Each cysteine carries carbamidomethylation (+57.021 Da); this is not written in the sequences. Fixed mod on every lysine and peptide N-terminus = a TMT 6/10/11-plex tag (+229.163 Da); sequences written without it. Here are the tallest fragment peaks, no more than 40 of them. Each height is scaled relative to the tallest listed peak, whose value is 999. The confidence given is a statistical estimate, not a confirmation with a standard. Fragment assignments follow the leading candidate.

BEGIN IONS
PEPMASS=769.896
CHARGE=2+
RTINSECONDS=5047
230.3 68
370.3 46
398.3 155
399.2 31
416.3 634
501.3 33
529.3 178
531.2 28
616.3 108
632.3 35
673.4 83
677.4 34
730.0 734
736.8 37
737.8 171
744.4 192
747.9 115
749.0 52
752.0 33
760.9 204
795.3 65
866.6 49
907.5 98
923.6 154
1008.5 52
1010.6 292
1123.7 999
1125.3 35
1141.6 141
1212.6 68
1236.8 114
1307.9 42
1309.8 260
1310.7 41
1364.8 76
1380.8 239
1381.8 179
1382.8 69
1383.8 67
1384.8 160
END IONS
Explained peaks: 416.3 (y4) | 531.2 (y5 +D) | 632.3 (y6 +T) | 795.3 (y7 +Y) | 866.6 (y8 +A) | 923.6 (y9 +G) | 1010.6 (y10 +S) | 1141.6 (y11 +M) | 1212.6 (y12 +A) | 529.3 (b3 +PAM) | 616.3 (b4 +S) | 673.4 (b5 +G) | 744.4 (b6 +A) | 907.5 (b7 +Y) | 1008.5 (b8 +T) | 1123.7 (b9 +D) | 1236.8 (b10 +I) | 1307.9 (b11 +A) | 1364.8 (b12 +G) | 370.3 (a2) | 501.3 (a3) | 760.9 (p-18^2+)
Match: PAMSGAYTDIAGR 99%
Formula: C63[13C]4H108N17[15N]O21S | Calculated monoisotopic mass: 1537.7762 Da | Matched intensity: 60% | Bond coverage: 12 of 12 | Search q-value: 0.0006 | Source protein: Transporter (PAPYR_9565, A0ABQ8U837) | Position in protein: 1131-1143 | Species: Paratrimastix pyriformis | Observed mass: 1537.777 Da | Order not fixed by the main ion series: none

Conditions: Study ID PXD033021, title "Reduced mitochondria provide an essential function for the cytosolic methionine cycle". organism=Paratrimastix pyriformis. Sample conditions: material: cells; tmt channels: differential centrifugation subcellular fractions (LOPIT). Proteins were cut into peptides with trypsin. Precursors were fragmented using CID; instrument: Orbitrap Fusion. Fragment m/z values are accurate only to about 0.5.